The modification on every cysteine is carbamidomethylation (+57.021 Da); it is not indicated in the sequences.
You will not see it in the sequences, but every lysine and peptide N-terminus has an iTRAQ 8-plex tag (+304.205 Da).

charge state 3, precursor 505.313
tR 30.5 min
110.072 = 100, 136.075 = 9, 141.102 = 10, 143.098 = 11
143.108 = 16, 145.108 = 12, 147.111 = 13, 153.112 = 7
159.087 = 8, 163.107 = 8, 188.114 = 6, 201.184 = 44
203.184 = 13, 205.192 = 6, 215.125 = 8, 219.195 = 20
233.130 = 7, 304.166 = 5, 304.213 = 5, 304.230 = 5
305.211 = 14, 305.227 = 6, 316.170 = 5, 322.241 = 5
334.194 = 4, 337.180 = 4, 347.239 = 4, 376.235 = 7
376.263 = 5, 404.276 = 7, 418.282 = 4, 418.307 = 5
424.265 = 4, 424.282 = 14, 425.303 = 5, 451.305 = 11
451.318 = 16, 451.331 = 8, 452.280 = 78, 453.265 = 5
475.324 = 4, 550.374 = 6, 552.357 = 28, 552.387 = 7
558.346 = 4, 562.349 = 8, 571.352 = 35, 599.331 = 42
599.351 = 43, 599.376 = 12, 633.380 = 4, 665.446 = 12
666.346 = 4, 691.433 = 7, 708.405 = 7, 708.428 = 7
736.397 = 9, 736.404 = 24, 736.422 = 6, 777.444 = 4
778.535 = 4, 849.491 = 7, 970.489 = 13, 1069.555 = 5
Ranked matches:
#1 FFHLLTK [0.99]
Modifications: only the fixed ones; Theoretical neutral mass: 1512.9278 Da; Bond coverage: 6 of 6; Order taken from the database: none
Annotated peaks:
mz,ion
451.318,y1
552.357,y2
665.446,y3
778.535,y4
452.280,b1
599.351,b2
736.404,b3
849.491,b4
424.282,a1
571.352,a2
708.405,a3
110.072,immonium H
305.211,cleaved tag

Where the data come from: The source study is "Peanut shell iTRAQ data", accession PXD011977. Material from Arachis hypogaea was analysed. Proteomic identification and quantitation of peanut shells under different treatment conditions. Samples were iTRAQ-labelled, pooled into two multiplexed sets, and each set was separated into high-pH reversed-phase fractions analysed by LC-MS/MS. Recorded for this sample: run type: fraction series; material: shell; extract: high-pH reversed-phase peptide fraction; itraq channels: mixed treatment conditions. Protease for the digest: trypsin. Run on TripleTOF 5600.